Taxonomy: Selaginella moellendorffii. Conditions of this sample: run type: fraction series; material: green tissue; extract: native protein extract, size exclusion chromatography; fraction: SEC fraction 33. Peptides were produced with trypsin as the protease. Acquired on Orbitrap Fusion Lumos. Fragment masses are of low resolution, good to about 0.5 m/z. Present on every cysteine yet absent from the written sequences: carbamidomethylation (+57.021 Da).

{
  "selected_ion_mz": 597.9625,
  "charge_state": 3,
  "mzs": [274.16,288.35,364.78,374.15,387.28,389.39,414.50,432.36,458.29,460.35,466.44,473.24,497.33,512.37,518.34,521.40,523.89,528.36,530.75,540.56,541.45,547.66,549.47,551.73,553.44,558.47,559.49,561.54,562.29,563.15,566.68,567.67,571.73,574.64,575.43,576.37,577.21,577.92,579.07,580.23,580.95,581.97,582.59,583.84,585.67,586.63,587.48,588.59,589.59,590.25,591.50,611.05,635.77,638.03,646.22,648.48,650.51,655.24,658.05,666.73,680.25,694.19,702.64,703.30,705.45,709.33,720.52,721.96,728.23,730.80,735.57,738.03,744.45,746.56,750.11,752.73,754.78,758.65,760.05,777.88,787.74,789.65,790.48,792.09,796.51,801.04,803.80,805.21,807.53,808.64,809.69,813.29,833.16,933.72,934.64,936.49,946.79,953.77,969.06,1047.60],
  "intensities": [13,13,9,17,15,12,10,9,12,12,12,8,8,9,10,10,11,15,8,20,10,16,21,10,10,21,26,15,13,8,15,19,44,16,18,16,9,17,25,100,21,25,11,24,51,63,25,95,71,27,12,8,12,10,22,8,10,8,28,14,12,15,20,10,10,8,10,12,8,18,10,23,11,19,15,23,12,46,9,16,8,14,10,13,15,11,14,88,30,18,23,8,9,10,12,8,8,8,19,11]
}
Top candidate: DATDDKVTAESAQATLR (99%)
Precursor error: +0.6 ppm | Bond coverage: 8 of 16 | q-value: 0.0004 | Observed mass: 1790.866 Da
Marked peaks:
588.59  y5
646.22  b6
746.56  y7
288.35  y2
460.35  y4
389.39  y3
1047.60  y10
523.89  b10 2+
638.03  y12 2+